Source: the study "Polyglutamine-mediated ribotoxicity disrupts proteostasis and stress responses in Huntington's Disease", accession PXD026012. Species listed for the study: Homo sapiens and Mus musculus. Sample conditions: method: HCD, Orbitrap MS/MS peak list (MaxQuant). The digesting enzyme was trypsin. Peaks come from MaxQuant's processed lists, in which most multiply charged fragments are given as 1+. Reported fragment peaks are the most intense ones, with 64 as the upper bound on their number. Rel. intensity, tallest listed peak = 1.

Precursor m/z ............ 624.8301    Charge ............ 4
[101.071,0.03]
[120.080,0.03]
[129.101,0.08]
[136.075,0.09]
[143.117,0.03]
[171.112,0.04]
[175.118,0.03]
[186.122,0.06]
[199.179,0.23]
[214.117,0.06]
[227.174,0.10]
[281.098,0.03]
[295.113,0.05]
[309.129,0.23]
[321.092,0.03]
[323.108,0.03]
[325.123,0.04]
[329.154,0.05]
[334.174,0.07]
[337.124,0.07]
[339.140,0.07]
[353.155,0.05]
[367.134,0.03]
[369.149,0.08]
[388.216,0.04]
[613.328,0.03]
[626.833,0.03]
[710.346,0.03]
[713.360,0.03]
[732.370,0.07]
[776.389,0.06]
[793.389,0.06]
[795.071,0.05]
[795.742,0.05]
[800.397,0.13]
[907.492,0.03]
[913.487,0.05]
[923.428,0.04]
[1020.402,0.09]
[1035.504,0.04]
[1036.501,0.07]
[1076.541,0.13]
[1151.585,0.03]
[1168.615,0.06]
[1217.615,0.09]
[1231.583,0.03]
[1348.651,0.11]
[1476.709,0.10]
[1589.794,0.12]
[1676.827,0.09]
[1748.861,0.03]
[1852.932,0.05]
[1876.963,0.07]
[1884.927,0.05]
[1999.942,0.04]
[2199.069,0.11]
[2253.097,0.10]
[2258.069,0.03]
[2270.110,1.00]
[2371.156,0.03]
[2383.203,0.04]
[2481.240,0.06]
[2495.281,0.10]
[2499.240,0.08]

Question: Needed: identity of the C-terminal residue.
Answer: Arginine, written R.

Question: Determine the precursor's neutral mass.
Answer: 2495.291 Da, the result of (m/z minus 1.00728) times 4.

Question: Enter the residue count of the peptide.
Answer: 23 amino acid residues.

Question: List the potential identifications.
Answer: IIAAKDHASIQMNVAEVDRTTGR - 0.99

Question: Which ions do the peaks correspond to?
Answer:
2270.110: y21
199.179: a2
1589.794: y14
2199.069: y20
1348.651: y12
2253.097: y21-NH3
227.174: b2
1476.709: y13
1676.827: y15
1217.615: y11
186.122: int(NV-CO)
214.117: int(NV)
795.071: y22^3
1884.927: y17
171.112: int(VA)
1999.942: y18
2383.203: y22
907.492: b9
101.071: immonium Q
175.118: y1
143.117: int(VA-CO)

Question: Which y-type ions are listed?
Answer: y1, y11, y12, y13, y14, y15, y17, y18, y20, y21 and y22.